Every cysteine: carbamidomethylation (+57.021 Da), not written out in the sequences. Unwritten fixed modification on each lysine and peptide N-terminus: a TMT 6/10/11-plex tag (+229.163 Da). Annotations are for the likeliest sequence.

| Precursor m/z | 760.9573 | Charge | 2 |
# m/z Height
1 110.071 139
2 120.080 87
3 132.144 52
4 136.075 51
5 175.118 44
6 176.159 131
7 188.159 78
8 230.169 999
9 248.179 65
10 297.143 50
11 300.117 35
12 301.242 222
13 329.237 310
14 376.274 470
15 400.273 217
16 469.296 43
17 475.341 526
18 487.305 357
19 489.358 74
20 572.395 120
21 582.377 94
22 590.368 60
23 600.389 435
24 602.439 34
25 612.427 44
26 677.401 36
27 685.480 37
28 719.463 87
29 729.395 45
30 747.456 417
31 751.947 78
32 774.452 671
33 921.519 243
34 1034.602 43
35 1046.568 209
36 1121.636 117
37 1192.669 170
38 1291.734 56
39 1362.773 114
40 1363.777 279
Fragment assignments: y1 376.274 | y2 475.341 | y3 590.368 | y4 677.401 | y5 774.452 | y6 921.519 | y7 1034.602 | y8 1121.636 | y9 1192.669 | b1 329.237 | b2 400.273 | b3 487.305 | b4 600.389 | b5 747.456 | b8 1046.568 | b3-H2O 469.296 | b4-H2O 582.377 | a1 301.242 | a4 572.395 | a5 719.463 | prec-H2O^2+ 751.947 | PSD internal 300.117 | imm(F) 120.080 | tag ion 230.169
Rank 1: VASLFPSDVK
Match probability: 0.99
Formula: C65[13C]8H119N13[15N]2O19
Monoisotopic mass: 1519.9016 Da
Bond coverage: 9 of 9
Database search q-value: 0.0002
Observed mass: 1519.900 Da

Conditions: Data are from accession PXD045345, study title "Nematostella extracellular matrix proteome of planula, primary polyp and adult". The sample was taken from Nematostella vectensis. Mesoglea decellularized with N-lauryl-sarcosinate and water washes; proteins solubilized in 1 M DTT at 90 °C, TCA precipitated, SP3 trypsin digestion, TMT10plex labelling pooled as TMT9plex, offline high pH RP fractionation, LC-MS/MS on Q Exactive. Conditions of this sample: material: decellularized mesoglea (extracellular matrix). Cleaved with trypsin. Spectra were acquired on Q Exactive.